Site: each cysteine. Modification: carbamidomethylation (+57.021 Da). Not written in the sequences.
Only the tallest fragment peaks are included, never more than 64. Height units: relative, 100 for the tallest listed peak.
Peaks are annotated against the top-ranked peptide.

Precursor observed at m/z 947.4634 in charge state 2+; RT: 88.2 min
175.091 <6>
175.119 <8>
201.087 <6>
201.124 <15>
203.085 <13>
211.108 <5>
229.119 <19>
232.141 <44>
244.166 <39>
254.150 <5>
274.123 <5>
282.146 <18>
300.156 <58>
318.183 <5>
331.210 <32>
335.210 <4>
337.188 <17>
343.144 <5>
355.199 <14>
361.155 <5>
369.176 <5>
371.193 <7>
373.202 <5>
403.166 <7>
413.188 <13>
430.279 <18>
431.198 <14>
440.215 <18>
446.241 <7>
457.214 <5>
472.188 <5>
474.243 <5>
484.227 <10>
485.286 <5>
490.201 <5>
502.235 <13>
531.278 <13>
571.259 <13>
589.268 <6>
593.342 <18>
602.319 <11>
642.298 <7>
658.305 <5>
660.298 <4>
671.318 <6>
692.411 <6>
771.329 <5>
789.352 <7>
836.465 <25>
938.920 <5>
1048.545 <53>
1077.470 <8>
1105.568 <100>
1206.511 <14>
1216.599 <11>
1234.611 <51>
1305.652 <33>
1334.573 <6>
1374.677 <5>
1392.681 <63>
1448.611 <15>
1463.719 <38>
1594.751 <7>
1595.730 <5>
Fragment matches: 1105.57 is y11, 1392.68 is y14, 300.16 is b3, 1048.55 is y10, 1234.61 is y12, 232.14 is y2, 1463.72 is y15, 1305.65 is y13, 331.21 is y3, 836.47 is y8, 229.12 is b2, 430.28 is y4, 593.34 is y5, 282.15 is b3-H2O, 201.12 is a2, 431.20 is b4, 571.26 is b6-H2O, 203.09 is int(AM), 413.19 is b4-H2O, 502.24 is b5, 1216.60 is y12-H2O, 484.23 is b5-H2O, 175.12 is y1, 789.35 is b8, 1594.75 is y16, 642.30 is b7-H2O, 589.27 is b6, 201.09 is int(AE), 175.09 is int(AM-CO), 692.41 is y6, 1374.68 is y14-H2O, 361.16 is int(AMAS), 211.11 is b2-H2O, 274.12 is int(AMA), 474.24 is a5, 660.30 is b7
Matches:
- EVAMASAEGPDGSVYVVGR, firm, 99%
Chemical formula: C80H128N22O29S | Theoretical neutral mass: 1892.8938 Da | Backbone bonds with an ion: 15 of 18 | Source protein: SCP domain-containing protein (NEMVEDRAFT_v1g214210, A7SLP0) | Protein positions: 109-127

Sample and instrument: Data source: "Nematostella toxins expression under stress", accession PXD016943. Sample: Nematostella vectensis. The sample: material: whole polyps (3 females pooled); strain: North Carolina population; treatment: control (20 °C, normal conditions). The peptides come from proteins digested with trypsin. Instrument: Q Exactive (fragmentation by HCD).